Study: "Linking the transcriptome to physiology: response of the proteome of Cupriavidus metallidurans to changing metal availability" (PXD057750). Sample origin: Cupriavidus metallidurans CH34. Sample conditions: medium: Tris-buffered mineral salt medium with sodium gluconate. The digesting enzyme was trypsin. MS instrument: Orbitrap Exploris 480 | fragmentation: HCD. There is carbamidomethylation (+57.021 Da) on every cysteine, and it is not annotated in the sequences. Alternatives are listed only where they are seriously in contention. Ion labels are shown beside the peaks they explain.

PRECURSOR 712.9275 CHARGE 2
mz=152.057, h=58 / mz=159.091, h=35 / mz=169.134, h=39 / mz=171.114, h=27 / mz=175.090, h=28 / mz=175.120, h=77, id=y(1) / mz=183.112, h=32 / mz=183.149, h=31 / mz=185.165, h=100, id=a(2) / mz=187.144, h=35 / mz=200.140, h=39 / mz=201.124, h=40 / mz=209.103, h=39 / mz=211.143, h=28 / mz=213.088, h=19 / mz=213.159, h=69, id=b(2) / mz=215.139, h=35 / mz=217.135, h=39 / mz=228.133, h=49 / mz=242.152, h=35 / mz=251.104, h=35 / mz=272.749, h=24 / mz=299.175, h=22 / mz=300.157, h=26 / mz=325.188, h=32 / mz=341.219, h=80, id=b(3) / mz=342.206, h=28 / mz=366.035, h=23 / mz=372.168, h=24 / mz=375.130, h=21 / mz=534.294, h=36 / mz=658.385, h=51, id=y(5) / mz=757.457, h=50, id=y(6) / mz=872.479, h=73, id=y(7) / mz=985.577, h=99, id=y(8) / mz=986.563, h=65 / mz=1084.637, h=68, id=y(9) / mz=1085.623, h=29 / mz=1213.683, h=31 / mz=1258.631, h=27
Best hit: LVQVLDVEQILR [high, 99%]
Modified residues: none
Calculated mass: 1423.8399 Da
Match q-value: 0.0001
From protein: Response regulator receiver (CheY-like) involved in chemotaxis (Rmet_4933, Q1LDI1)
Residues: 151-162
Protein's organism: Cupriavidus metallidurans
Neutral mass: 1423.840 Da